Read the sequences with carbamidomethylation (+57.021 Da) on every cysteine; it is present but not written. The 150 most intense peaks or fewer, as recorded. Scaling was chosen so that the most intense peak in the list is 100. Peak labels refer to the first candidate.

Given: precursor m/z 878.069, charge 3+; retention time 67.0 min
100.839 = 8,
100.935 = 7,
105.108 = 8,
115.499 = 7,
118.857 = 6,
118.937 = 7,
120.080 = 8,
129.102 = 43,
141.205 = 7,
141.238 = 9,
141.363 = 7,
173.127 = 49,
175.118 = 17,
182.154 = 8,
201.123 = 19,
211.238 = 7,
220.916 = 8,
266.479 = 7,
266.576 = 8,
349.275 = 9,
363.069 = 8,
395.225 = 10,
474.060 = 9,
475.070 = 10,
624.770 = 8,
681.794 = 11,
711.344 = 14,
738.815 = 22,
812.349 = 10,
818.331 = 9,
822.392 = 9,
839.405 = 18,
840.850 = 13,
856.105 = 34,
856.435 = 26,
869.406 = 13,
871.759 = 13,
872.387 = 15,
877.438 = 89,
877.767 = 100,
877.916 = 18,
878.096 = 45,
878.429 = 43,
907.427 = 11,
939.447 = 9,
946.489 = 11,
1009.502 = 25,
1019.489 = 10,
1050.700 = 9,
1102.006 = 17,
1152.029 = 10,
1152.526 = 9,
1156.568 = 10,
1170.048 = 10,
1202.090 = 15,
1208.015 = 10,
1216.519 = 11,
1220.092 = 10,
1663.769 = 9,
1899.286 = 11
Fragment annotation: 120.080 imm(F); 129.102 y1-18; 173.127 a2; 201.123 b2; 395.225 y3; 624.770 b11^2+; 681.794 b12^2+; 711.344 y6; 738.815 b13^2+; 812.349 b14^2+; 839.405 y7; 840.850 b15^2+; 872.387 prec-17^3+; 1009.502 y9; 1152.029 y20^2+; 1152.526 y20^2+ isotope; 1156.568 y10; 1208.015 y21-17^2+
Sequence: TVEEGIHHCNANNFGLQGCVFTK, 90%
Bond coverage: 10 of 22 | Measured neutral mass: 2631.185 Da

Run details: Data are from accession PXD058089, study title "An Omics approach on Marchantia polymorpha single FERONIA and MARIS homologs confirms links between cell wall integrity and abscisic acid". Source organism: Marchantia polymorpha. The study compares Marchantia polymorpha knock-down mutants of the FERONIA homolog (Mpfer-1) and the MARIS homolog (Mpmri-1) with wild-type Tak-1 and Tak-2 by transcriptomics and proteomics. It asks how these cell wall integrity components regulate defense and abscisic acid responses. Sample details: run type: fraction series; material: thallus with rhizoids; pooled conditions: Tak-1, Tak-2, Mpfer-1, Mpmri-1; extract: strong cation exchange fractionation; fraction: SCX fraction 8. Digestion was done with trypsin. For these measurements the instrument was Q Exactive Plus and fragmentation was done by HCD.